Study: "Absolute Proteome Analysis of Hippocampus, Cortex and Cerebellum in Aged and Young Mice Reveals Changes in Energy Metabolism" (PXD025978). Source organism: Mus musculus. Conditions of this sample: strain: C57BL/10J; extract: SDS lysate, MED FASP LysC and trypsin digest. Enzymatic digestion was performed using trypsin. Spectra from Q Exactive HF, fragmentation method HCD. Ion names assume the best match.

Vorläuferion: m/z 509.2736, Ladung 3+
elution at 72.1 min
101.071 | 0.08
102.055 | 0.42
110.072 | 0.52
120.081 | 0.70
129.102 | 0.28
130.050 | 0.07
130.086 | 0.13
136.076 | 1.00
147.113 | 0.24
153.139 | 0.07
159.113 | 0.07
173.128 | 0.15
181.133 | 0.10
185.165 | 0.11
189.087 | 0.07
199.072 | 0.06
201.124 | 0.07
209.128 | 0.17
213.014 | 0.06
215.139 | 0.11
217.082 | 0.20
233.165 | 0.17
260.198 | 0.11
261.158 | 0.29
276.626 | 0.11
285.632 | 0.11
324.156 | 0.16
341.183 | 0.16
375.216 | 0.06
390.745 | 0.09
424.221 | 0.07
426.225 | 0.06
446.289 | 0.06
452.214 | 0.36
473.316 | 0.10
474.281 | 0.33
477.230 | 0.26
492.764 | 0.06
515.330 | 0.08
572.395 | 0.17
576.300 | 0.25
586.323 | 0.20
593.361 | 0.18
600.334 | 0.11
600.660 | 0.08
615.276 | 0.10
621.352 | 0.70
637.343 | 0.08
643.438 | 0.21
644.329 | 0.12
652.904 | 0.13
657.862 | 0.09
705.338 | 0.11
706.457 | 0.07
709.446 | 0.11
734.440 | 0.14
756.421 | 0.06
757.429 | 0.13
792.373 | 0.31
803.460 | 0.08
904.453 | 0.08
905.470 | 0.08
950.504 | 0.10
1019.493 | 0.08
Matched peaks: 102.055 immonium E; 120.081 immonium F; 129.102 y1-H2O; 130.086 y1-NH3; 147.113 y1; 261.158 y2; 375.216 b3; 446.289 a4; 474.281 b4; 477.230 y4; 576.300 y5; 621.352 b5; 705.338 y6; 734.440 b6; 792.373 y7; 803.460 b7-H2O; 905.470 y8; 950.504 b8
Interpretation: RFAVFLSEVSENK (confidence 99%)
Modifications: none
Molecular formula: C69H108N18O21
Precursor mass error: +3.5 ppm
Matched intensity: 41%
Backbone bonds with an ion: 9 of 12
Precursor neutral mass: 1524.799 Da